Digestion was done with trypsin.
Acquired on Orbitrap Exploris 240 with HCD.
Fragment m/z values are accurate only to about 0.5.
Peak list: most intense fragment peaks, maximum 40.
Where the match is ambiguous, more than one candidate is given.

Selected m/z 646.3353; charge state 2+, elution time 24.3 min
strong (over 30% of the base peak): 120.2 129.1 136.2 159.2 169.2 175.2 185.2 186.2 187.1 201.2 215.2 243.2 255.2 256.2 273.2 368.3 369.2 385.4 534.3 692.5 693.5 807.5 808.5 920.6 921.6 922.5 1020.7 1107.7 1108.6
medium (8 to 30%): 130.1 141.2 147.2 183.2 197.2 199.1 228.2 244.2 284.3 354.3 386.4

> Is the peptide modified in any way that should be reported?
Nope.

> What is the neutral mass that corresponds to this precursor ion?
Using (m/z − 1.00728) × 2, the mass is 1290.656 Da.

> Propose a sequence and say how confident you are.
GQSVLDSGYPIR
Estimated confidence: high

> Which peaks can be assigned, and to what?
- 136.2: immonium Y
- 169.2: b2-NH3
- 175.2: y1
- 186.2: b2
- 255.2: b3-H2O
- 273.2: b3
- 354.3: b4-H2O
- 385.4: y3
- 692.5: y6
- 807.5: y7
- 920.6: y8

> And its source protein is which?
ATP synthase subunit beta (551766, A0A7M7GTH2), residues 112 to 123.